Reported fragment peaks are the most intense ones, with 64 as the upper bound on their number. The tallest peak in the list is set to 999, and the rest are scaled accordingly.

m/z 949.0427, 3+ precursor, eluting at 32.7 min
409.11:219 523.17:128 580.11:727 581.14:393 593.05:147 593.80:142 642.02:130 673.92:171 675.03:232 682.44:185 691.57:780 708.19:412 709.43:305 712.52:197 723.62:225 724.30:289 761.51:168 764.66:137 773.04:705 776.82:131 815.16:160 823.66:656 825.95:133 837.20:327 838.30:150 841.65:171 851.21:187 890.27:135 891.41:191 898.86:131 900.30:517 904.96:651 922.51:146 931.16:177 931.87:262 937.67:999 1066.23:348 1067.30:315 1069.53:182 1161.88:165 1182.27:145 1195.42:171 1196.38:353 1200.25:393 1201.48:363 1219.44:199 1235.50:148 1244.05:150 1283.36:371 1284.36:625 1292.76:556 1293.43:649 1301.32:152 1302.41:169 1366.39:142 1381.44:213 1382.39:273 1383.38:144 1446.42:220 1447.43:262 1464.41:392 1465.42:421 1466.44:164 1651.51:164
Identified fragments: y12^2 (691.57), y5 (580.11), y13^2 (773.04), y14^2 (823.66), b20^2 (1292.76), b10 isotope (1465.42), y6 (708.19), b8 (1200.25), b10 (1464.41), b9-H2O or b20-H2O^2 (1283.36), y9 (1066.23), y7 (837.20), b10-H2O (1446.42), y3 (409.11), y12 (1381.44), b5-H2O (851.21), b16^2 (1069.53), y16^2 (931.16), b13-H3PO4^2 (841.65), y10 (1195.42), b11^2 (761.51), b18^2 (1161.88), b9 (1301.32), y7 isotope (838.30), b8-H2O (1182.27), b10-H3PO4 (1366.39), b13^2 (890.27), b12^2 (825.95), b12-H3PO4^2 (776.82), y4 (523.17)
Interpretation: (tmt)-VEEDS(ph)DSETYGEENDEQGNFSR - 65%; (tmt)-VEEDSDS(ph)ETYGEENDEQGNFSR - 30%
The peaks do not settle the modification site.
Source protein: Cell death regulator Aven (Aven, Q9D9K3)
Protein positions: 78-99

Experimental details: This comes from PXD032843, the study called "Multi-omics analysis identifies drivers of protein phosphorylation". Organism(s): Mus musculus. The study asks which genetic factors drive protein phosphorylation across genetically diverse mice. Heart, kidney and liver from one male and one female mouse of each of 58 Collaborative Cross strains were profiled for proteins, phosphopeptides and transcripts. Phosphorylation QTL were mapped and mediation analysis identified kinases and other regulators. Each run is a TMT multiplex of many mice. The sample: strain: Collaborative Cross strains (mixed in multiplex); material: liver; treatment: fasted 6 hours; extract: Fe-NTA phosphopeptide enrichment; multiplexed samples: male and female mice of 58 Collaborative Cross strains plus pooled reference. Protease for the digest: trypsin. Fragmentation used: CID. Expect fragment mass errors of up to 0.5 m/z.